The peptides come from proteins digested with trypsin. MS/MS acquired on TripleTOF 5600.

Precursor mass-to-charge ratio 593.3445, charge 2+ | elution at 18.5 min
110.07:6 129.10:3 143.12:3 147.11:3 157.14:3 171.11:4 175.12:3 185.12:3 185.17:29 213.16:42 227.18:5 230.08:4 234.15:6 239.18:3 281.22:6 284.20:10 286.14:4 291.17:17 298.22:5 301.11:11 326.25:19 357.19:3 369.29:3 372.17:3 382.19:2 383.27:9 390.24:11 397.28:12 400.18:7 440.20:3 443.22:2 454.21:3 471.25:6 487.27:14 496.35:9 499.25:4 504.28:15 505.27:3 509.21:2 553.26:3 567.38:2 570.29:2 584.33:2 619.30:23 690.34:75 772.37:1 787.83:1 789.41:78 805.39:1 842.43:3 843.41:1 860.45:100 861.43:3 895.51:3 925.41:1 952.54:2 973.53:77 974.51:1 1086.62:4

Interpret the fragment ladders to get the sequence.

The precursor appears at m/z 593.3445 with charge 2+; its neutral mass is 1184.674 Da.

In the y series, reading runs from the C-terminus and begins at water plus a proton (19.018):
y1 147.11: +128.09 = K
y2 234.15: +87.04 = S
y3 291.17: +57.02 = G
y4 390.24: +99.07 = V
y5 504.28: +114.04 = N
y6 619.30: +115.02 = D
y7 690.34: +71.04 = A
y8 789.41: +99.07 = V
y9 860.45: +71.04 = A
y10 973.53: +113.08 = L/I
y11 1086.62: +113.09 = L/I
Whole peptide (MH+) minus the last y ion: 99.06 = V

The b ladder begins at 1.007 (a proton) and is read from the N-terminus:
b2 213.16: +212.15 = a gap consistent with L/I + V
b3 326.25: +113.09 = L/I
b4 397.28: +71.03 = A
b5 496.35: +99.07 = V
b6 567.38: +71.03 = A
b(n) 895.51: +328.13 = unidentified residues
b(n) 952.54: +57.03 = G
From: last b ion; to: whole peptide (MH+ - H2O); difference: 215.13 = a gap consistent with K + S

Peptide matched to the spectrum: VLIAVADNVGSK, computed mass 1184.676 Da. Caveat: nothing in these steps tells L from I.

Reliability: 99%
Explained peaks: [(129.10, "y1-H2O"), (143.12, "int. AV-CO"), (147.11, "y1"), (171.11, "int. AV"), (185.17, "a2"), (213.16, "b2"), (227.18, "int. LI"), (230.08, "int. DN"), (234.15, "y2"), (284.20, "int. IAV"), (286.14, "int. VAD"), (291.17, "y3"), (301.11, "int. ADN"), (326.25, "b3"), (369.29, "a4"), (390.24, "y4"), (397.28, "b4"), (400.18, "int. VADN"), (487.27, "y10++"), (496.35, "b5"), (504.28, "y5"), (567.38, "b6"), (584.33, "p-H2O++"), (619.30, "y6"), (690.34, "y7"), (772.37, "y8-NH3"), (789.41, "y8"), (842.43, "y9-H2O"), (843.41, "y9-NH3"), (860.45, "y9"), (895.51, "b9"), (952.54, "b10"), (973.53, "y10"), (1086.62, "y11")]